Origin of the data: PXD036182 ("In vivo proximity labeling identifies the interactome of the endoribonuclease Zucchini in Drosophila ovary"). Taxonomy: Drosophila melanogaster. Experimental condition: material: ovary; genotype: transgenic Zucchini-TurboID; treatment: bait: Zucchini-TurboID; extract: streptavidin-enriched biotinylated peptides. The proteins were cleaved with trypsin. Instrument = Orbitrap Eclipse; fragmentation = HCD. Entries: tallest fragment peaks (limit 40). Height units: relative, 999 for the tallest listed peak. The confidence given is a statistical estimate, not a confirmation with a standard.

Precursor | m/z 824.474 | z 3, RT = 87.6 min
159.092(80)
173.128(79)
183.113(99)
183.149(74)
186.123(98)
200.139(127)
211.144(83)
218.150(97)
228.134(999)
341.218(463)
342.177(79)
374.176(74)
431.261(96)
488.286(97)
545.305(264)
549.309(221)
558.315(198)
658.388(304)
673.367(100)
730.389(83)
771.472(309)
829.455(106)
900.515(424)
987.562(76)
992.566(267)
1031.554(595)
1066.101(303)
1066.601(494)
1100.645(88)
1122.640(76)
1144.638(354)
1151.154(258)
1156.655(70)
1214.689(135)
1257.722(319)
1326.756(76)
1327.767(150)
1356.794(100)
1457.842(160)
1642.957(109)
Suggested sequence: (+57.02)-IGLFGGAGVGKTVLIMELINNVAK
Certainty: probable, 90%
PTMs: carbamidomethylation on the N-terminus | Formula: C112H191N29O31S | Theoretical neutral mass: 2470.3982 Da | Cleavages seen: 18 of 23
Fragment ions:
186.123: internal GK
200.139: a2
218.150: y2
228.134: b2
341.218: b3
342.177: internal INN
374.176: internal IME
431.261: y4
488.286: b4
545.305: b5
549.309: b12-18^2
558.315: b12^2
658.388: y6
673.367: b7
730.389: b8
771.472: y7
829.455: b9
900.515: y8
992.566: y20^2
1031.554: y9
1066.101: y21^2
1066.601: y21^2 13C
1122.640: y22^2
1144.638: y10
1151.154: y23^2
1214.689: b13
1257.722: y11
1327.767: b14
1356.794: y12
1457.842: y13
1642.957: y15